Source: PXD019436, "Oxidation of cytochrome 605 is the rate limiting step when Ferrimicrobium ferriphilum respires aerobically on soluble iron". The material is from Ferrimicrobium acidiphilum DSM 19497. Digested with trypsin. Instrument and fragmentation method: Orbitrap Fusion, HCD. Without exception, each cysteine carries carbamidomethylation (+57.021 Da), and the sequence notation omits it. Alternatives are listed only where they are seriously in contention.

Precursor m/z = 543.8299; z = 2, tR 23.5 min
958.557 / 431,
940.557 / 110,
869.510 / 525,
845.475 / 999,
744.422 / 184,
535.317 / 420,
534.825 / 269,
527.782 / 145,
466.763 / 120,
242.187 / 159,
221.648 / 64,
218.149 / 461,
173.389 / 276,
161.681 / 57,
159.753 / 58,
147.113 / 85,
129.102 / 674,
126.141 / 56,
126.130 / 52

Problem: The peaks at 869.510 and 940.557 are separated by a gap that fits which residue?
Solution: Gap 71.047: alanine (A), residue mass 71.037.

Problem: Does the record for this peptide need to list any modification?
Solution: The answer is no.

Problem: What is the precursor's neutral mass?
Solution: Applying (m/z − 1.00728) × 2 yields 1085.645 Da.

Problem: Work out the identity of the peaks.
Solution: 129.102 y1-H2O | 147.113 y1 | 218.149 y2 | 242.187 b2 | 534.825 p-H2O++ | 535.317 p-NH3++ | 744.422 y8 | 845.475 y9 | 869.510 b9 | 940.557 b10 | 958.557 y10

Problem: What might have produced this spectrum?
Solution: KLTGAGILDAK
Chance of being right: 0.99

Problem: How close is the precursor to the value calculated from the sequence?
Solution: Calculation gives m/z 543.8295, hence an error of +0.7 ppm.

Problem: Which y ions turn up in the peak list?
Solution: y1, y2, y8, y9 and y10.